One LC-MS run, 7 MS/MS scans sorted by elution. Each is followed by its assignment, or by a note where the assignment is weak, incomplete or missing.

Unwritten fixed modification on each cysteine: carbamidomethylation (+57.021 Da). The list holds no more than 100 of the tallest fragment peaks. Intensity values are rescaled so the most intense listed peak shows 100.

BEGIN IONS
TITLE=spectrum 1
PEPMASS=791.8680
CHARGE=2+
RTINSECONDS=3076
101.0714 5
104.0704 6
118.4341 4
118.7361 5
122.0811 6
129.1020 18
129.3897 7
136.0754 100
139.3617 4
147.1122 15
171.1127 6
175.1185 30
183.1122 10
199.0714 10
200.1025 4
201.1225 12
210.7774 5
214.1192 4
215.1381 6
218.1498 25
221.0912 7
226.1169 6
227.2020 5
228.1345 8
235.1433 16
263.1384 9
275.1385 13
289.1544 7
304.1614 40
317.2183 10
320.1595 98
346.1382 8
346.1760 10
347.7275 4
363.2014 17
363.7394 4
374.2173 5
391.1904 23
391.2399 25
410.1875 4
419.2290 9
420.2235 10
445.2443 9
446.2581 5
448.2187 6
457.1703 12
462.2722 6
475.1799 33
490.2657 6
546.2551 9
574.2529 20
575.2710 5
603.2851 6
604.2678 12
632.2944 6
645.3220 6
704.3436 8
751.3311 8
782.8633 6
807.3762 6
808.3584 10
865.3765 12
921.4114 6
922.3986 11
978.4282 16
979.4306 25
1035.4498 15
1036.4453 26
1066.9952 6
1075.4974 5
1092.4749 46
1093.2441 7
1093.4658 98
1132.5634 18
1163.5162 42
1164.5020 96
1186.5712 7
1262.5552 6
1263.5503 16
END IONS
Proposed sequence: VGYVAGGGGGGFGGAN(+0.98)ER
Certainty: 98%
Elemental formula: C67H99N21O24
Calculated mass: 1581.7172 Da
Precursor mass error: +2.7 ppm
Cleavages seen: 12 of 17
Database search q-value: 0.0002
What each peak is:
129.1020 → a(2)
136.0754 → Y immonium
171.1127 → internal VA
175.1185 → y(1)
221.0912 → internal GY
228.1345 → internal VAG
235.1433 → internal YV-CO
263.1384 → internal YV
304.1614 → y(2)
320.1595 → b(3)
419.2290 → b(4)
462.2722 → a(5)
490.2657 → b(5)
604.2678 → y(6)
632.2944 → y(15)++
751.3311 → y(7)
782.8633 → precursor-H2O++
808.3584 → y(8)
865.3765 → y(9)
922.3986 → y(10)
979.4306 → y(11)
1036.4453 → y(12)
1075.4974 → b(14)-H2O
1093.4658 → y(13)
1164.5020 → y(14)
1262.5552 → b(16)-NH3

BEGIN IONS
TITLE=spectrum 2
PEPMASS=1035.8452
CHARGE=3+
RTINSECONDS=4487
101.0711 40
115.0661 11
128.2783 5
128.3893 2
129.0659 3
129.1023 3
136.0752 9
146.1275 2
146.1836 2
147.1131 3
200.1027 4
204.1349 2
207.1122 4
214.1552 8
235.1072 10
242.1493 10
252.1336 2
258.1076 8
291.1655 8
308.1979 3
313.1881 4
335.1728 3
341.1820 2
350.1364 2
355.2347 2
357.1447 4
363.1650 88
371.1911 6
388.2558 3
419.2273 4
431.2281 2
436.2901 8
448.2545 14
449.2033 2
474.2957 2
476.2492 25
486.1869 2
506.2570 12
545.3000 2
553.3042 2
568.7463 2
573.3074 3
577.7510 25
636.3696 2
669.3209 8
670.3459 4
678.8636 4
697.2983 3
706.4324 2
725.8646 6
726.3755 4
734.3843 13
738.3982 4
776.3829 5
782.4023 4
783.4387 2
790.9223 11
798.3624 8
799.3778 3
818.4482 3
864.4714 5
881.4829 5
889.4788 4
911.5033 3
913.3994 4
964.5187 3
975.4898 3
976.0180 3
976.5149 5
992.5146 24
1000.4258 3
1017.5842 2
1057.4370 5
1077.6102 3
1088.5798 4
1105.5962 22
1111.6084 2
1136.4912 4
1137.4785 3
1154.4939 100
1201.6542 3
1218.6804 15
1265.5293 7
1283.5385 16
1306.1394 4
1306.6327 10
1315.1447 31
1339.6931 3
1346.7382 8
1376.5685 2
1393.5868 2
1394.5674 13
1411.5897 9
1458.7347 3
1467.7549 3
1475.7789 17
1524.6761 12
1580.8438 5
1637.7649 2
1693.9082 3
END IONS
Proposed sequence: YAQIPPLKAENNQIIQEPGSDEYSQSGK isolated at M+1
Certainty: 99%
Elemental formula: C135H210N36O48
Calculated mass: 3103.5098 Da
Cleavages seen: 23 of 27
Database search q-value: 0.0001
What each peak is:
101.0711 → Q immonium
129.1023 → y(1)-H2O
136.0752 → Y immonium
147.1131 → y(1)
200.1027 → internal AQ
204.1349 → y(2)
207.1122 → a(2)
214.1552 → internal QI-CO
235.1072 → b(2)
242.1493 → internal QI
258.1076 → internal QE
291.1655 → y(3)
308.1979 → internal IPP
313.1881 → internal AQI
335.1728 → a(3)
355.2347 → internal QII
363.1650 → b(3)
371.1911 → internal IQE
419.2273 → y(4)
436.2901 → internal PPLK
448.2545 → a(4)
476.2492 → b(4)
506.2570 → y(5)
568.7463 → y(11)-H2O++
573.3074 → b(5)
577.7510 → y(11)++
636.3696 → internal PPLKAE
669.3209 → y(6)
670.3459 → b(6)
697.2983 → y(13)-H2O++
725.8646 → b(13)-NH3++
734.3843 → b(13)++
782.4023 → b(14)-NH3++
783.4387 → b(7)
790.9223 → b(14)++
798.3624 → y(7)
911.5033 → b(16)++
913.3994 → y(8)
976.0180 → b(17)++
976.5149 → b(17)++ isotope
1000.4258 → y(9)
1057.4370 → y(10)
1111.6084 → b(10)
1136.4912 → y(11)-H2O
1137.4785 → y(11)-NH3
1154.4939 → y(11)
1265.5293 → y(12)-H2O
1283.5385 → y(12)
1306.1394 → y(24)-H2O++
1306.6327 → y(24)-NH3++
1315.1447 → y(24)++
1339.6931 → b(12)
1393.5868 → y(13)-H2O
1394.5674 → y(13)-NH3
1411.5897 → y(13)
1467.7549 → b(13)
1524.6761 → y(14)
1580.8438 → b(14)
1637.7649 → y(15)
1693.9082 → b(15)

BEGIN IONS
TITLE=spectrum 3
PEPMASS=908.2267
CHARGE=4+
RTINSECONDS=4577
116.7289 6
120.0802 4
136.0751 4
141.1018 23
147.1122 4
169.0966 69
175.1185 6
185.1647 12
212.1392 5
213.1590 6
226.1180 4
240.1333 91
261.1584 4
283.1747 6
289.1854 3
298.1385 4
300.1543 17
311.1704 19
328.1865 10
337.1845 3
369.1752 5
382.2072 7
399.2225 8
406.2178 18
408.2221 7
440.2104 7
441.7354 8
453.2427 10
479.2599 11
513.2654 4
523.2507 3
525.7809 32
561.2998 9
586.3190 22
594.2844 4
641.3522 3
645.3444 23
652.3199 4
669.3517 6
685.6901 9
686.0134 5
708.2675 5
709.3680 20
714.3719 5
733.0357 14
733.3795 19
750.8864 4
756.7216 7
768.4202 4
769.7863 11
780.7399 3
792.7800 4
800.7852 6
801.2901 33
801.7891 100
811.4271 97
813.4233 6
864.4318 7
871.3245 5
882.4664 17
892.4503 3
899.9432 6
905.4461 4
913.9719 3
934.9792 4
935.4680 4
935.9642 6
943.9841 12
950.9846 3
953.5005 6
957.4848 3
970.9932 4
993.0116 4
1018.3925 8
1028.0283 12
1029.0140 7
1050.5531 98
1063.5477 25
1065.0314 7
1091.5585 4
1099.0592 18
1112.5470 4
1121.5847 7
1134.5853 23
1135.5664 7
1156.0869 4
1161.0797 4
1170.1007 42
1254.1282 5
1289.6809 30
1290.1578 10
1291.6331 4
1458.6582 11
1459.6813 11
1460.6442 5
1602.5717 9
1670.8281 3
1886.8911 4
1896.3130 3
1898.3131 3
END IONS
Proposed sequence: ADIVNGVVDVEHKAPEAAAPAAAAAPAAPAAPGAPAEAAK isolated at M+2
Certainty: 99%
Elemental formula: C159H255N45O52
Calculated mass: 3626.8693 Da
Cleavages seen: 20 of 39
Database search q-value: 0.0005
What each peak is:
141.1018 → internal AP-CO
147.1122 → y(1)
169.0966 → internal AP
185.1647 → internal IV-CO
213.1590 → internal IV
226.1180 → internal APG
240.1333 → internal AAP
289.1854 → y(3)
298.1385 → internal APE
300.1543 → b(3)
311.1704 → internal AAAP
328.1865 → internal DIV
337.1845 → internal PAAP
369.1752 → internal APEA
382.2072 → internal PAAAA
399.2225 → b(4)
406.2178 → y(9)++
408.2221 → internal PAAPA
440.2104 → internal PEAAA
441.7354 → y(10)++
453.2427 → internal PAAAAA
479.2599 → internal PAAPAA
513.2654 → b(5)
523.2507 → internal PGAPAE
525.7809 → y(12)++
561.2998 → y(13)++
586.3190 → y(6)
645.3444 → y(15)++
652.3199 → b(7)-NH3
669.3517 → b(7)
685.6901 → b(21)+++
709.3680 → b(22)+++
714.3719 → y(8)
733.0357 → b(23)+++
756.7216 → b(24)+++
768.4202 → b(8)
811.4271 → y(9)
864.4318 → b(17)-NH3++
882.4664 → y(10)
892.4503 → b(29)+++
899.9432 → b(18)-NH3++
934.9792 → b(19)-H2O++
935.4680 → b(19)-NH3++
935.9642 → b(19)-NH3++ isotope
943.9841 → b(19)++
953.5005 → y(11)
1028.0283 → b(21)++
1050.5531 → y(12)
1063.5477 → b(22)++
1099.0592 → b(23)++
1121.5847 → y(13)
1134.5853 → b(24)++
1161.0797 → b(25)-H2O++
1170.1007 → b(25)++
1254.1282 → b(27)++
1289.6809 → y(15)

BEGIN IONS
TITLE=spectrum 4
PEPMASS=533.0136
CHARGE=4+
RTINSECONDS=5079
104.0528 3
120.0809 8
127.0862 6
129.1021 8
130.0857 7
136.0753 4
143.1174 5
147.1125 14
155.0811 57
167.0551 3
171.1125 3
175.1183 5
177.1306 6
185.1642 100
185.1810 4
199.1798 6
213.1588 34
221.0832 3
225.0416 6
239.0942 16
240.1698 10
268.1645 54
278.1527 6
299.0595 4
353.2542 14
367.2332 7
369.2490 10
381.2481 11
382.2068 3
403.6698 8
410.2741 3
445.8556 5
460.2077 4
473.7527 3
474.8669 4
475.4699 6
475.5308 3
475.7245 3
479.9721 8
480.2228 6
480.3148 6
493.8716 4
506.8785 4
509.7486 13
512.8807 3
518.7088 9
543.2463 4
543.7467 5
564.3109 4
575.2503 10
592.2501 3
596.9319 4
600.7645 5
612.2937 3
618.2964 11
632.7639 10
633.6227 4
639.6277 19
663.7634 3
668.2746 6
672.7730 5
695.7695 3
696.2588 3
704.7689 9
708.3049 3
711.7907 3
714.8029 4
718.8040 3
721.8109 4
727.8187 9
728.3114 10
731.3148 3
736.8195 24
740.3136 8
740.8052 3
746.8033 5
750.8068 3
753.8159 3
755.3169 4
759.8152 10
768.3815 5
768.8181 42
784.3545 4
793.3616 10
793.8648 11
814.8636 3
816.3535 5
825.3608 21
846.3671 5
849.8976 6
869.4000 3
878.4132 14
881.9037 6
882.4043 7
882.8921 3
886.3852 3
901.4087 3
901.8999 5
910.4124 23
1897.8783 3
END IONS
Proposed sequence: unknown

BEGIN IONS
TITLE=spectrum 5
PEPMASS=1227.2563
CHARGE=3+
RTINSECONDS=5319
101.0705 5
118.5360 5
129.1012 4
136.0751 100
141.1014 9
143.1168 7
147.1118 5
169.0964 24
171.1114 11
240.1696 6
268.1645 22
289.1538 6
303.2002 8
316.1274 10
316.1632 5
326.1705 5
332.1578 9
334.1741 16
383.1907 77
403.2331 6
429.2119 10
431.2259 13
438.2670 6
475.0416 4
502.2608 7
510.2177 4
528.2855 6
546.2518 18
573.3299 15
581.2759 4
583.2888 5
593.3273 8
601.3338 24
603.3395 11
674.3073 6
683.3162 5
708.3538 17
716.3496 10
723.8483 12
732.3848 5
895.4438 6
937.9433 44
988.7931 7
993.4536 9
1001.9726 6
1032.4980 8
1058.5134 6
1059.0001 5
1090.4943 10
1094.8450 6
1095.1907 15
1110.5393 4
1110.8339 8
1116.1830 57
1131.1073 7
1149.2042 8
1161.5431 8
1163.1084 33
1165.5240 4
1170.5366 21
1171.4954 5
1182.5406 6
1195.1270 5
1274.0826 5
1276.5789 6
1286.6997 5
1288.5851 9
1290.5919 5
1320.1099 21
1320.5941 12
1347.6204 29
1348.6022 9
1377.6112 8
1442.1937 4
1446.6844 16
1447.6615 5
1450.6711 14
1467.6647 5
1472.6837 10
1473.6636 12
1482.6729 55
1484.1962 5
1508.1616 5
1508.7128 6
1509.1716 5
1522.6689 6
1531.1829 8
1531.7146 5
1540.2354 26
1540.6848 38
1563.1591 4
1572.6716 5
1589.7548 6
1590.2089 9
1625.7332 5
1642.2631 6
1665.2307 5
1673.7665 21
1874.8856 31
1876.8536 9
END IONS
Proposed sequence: GIYPAVDPLDSTSTM(+15.99)LQPW(+31.99)IVGEEHYETAQGVK
Certainty: 85%
Elemental formula: C163H247N39O56S
Calculated mass: 3678.7400 Da
Precursor mass error: +1.9 ppm
Cleavages seen: 24 of 32
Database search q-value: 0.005
Protein: ATP synthase subunit beta, chloroplastic (atpB, P06284)
Location: 358-390
What each peak is:
101.0705 → Q immonium
129.1012 → y(1)-H2O
136.0751 → Y immonium
141.1014 → internal PA-CO
143.1168 → a(2)
147.1118 → y(1)
169.0964 → internal PA
171.1114 → b(2)
268.1645 → internal PAV
303.2002 → y(3)
316.1274 → internal PW(+31.99)
316.1632 → b(3)-H2O
326.1705 → internal DPL
332.1578 → internal W(+31.99)I
334.1741 → b(3)
383.1907 → internal PAVD
403.2331 → a(4)
429.2119 → internal PW(+31.99)I
431.2259 → b(4)
502.2608 → b(5)
581.2759 → y(10)++
593.3273 → internal PAVDPL
601.3338 → b(6)
603.3395 → y(6)
674.3073 → y(12)++
716.3496 → b(7)
723.8483 → y(13)++
732.3848 → y(7)
895.4438 → y(8)
937.9433 → y(16)++
993.4536 → y(17)-NH3++
1001.9726 → y(17)++
1032.4980 → y(9)
1058.5134 → y(18)++
1110.5393 → b(11)-H2O
1116.1830 → y(30)+++
1161.5431 → y(10)
1170.5366 → y(31)+++
1182.5406 → y(20)++
1276.5789 → y(22)++
1290.5919 → y(11)
1320.1099 → y(23)++
1347.6204 → y(12)
1377.6112 → y(24)++
1446.6844 → y(13)
1473.6636 → y(26)-H2O++
1482.6729 → y(26)++
1531.1829 → y(27)-H2O++
1531.7146 → y(27)-NH3++
1540.2354 → y(27)++
1589.7548 → b(28)++
1673.7665 → y(30)++
1874.8856 → y(16)

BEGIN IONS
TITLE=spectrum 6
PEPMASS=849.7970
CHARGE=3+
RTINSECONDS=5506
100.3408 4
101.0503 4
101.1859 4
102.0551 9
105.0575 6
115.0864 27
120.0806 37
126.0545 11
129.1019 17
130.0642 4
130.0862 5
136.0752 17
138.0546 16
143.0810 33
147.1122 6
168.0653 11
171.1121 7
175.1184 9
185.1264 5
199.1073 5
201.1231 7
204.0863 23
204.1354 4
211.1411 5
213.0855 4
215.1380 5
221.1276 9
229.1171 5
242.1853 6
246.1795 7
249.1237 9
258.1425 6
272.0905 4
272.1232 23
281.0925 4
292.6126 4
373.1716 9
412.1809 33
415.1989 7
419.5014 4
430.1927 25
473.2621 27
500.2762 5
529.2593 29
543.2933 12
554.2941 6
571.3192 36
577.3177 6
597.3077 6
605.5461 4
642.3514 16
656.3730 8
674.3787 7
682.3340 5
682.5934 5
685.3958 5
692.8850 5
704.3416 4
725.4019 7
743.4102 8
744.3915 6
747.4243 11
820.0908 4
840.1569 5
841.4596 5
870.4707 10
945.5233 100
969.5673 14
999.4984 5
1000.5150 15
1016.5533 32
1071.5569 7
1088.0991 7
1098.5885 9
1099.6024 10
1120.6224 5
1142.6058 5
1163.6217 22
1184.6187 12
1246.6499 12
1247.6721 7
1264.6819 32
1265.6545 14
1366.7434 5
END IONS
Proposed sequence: (+43.01)-VETGVIKPGM(+15.99)LVTFAPTGLTTEVK
Certainty: 70%
Alternatives: (+43.01)-VETGVIKP(+15.99)GMLVTFAPTGLTTEVK, 20%
Protein: Elongation factor 1-alpha (AXG93_4620s1140, A0A176VWX1)
Location: 255-278
What each peak is, taking the likeliest candidate:
102.0551 → E immonium
115.0864 → a(1)
120.0806 → F immonium
129.1019 → y(1)-H2O
130.0862 → y(1)-NH3
143.0810 → b(1)
147.1122 → y(1)
171.1121 → internal GL
199.1073 → internal PT
201.1231 → internal VT
215.1380 → internal LT
221.1276 → internal TF-CO
229.1171 → internal EV
242.1853 → internal IK
246.1795 → y(2)
249.1237 → internal TF
258.1425 → internal TGV
272.1232 → b(2)
373.1716 → b(3)
412.1809 → b(4)-H2O
415.1989 → internal PGM(+15.99)L
430.1927 → b(4)
473.2621 → y(9)++
500.2762 → y(10)-NH3++
529.2593 → b(5)
577.3177 → y(5)
642.3514 → b(6)
692.8850 → b(13)++
747.4243 → y(7)
841.4596 → b(16)-H2O++
945.5233 → y(9)
1016.5533 → y(10)
1071.5569 → b(10)
1088.0991 → y(21)++
1142.6058 → b(22)-H2O++
1163.6217 → y(11)
1184.6187 → b(11)
1246.6499 → y(12)-H2O
1247.6721 → y(12)-NH3
1264.6819 → y(12)
1366.7434 → b(13)-H2O

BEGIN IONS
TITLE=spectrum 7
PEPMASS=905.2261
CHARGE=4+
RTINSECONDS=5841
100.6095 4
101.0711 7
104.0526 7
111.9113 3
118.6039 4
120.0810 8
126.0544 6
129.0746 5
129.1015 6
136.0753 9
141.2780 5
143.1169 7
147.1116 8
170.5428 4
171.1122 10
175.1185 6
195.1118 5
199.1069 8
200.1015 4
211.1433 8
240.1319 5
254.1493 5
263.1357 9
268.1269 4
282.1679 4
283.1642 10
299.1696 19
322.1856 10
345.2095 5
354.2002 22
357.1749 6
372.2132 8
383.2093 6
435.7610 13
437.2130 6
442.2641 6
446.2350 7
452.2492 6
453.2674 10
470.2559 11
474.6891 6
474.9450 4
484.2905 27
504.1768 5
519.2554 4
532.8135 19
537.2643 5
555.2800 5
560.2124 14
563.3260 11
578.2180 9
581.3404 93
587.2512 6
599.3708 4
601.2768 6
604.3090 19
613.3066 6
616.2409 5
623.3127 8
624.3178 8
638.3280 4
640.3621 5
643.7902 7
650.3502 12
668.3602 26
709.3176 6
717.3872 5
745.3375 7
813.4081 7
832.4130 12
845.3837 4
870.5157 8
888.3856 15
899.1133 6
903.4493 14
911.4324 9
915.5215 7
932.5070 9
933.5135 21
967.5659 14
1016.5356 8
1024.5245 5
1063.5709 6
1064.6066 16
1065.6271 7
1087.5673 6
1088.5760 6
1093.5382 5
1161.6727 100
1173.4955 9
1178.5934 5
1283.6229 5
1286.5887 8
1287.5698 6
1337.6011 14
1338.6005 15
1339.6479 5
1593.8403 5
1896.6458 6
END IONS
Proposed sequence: GSGSSAMPAAAPMGLMALSVPTPTSALPPPPPLPPPPR isolated at M+2
Certainty: 90%
Elemental formula: C162H263N41O46S3
Calculated mass: 3614.8663 Da
Cleavages seen: 10 of 37
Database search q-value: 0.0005
Protein: SAP domain-containing protein (AXG93_4363s1020, A0A176W2N2)
Location: 652-689
What each peak is:
104.0526 → M immonium
175.1185 → y(1)
240.1319 → internal PAA
282.1679 → y(5)++
357.1749 → internal PTSA
435.7610 → y(8)++
470.2559 → internal PTSAL
484.2905 → y(9)++
532.8135 → y(10)++
560.2124 → b(7)-H2O
563.3260 → y(5)
578.2180 → b(7)
581.3404 → y(11)++
601.2768 → internal PMGLMA
870.5157 → y(8)
888.3856 → b(11)
967.5659 → y(9)
1064.6066 → y(10)
1161.6727 → y(11)
1173.4955 → b(14)
1286.5887 → b(15)

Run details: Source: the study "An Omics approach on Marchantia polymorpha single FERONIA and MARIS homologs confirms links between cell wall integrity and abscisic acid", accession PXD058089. Organism: Marchantia polymorpha. The sample: run type: fraction series; material: thallus with rhizoids; pooled conditions: Tak-1, Tak-2, Mpfer-1, Mpmri-1; extract: strong cation exchange fractionation; fraction: SCX fraction 6. enzyme=trypsin. How were the spectra acquired? On Q Exactive Plus, using HCD.